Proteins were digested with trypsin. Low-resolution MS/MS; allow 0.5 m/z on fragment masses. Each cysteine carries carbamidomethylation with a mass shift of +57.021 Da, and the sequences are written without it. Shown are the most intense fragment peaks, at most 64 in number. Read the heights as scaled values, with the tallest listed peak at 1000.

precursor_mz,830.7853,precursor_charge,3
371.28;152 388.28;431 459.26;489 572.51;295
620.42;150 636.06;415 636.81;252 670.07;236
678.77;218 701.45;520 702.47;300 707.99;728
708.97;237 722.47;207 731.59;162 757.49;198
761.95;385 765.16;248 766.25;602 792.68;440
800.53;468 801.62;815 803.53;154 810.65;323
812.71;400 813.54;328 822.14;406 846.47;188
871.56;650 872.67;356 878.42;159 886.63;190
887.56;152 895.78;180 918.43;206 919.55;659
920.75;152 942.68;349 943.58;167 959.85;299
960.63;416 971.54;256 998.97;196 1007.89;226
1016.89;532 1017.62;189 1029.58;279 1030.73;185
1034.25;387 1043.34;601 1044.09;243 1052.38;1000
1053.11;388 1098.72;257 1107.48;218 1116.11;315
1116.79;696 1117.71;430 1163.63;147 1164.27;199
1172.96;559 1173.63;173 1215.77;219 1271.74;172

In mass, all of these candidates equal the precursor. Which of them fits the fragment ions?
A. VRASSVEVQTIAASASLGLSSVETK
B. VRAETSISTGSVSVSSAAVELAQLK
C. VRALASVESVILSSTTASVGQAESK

B (VRAETSISTGSVSVSSAAVELAQLK). Matches among the b and y ions: 4 for A, 20 for B and 4 for C.

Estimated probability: 99%
Peaks accounted for: [(371.28, "y3-17"), (388.28, "y3"), (459.26, "y4"), (572.51, "y5"), (701.45, "y6"), (702.47, "y6 13C"), (722.47, "b15-18^2+"), (731.59, "b15^2+"), (757.49, "b7"), (800.53, "y7"), (810.65, "b17^2+"), (871.56, "y8"), (872.67, "y8 13C"), (886.63, "b19-18^2+"), (895.78, "b19^2+"), (942.68, "y9"), (943.58, "y9 13C"), (1016.89, "b21^2+"), (1029.58, "y10"), (1030.73, "y10 13C"), (1052.38, "b22^2+"), (1098.72, "y11-18"), (1116.11, "b23^2+"), (1116.79, "y11"), (1117.71, "y11 13C"), (1163.63, "b24-18^2+"), (1172.96, "b24^2+"), (1215.77, "y12")]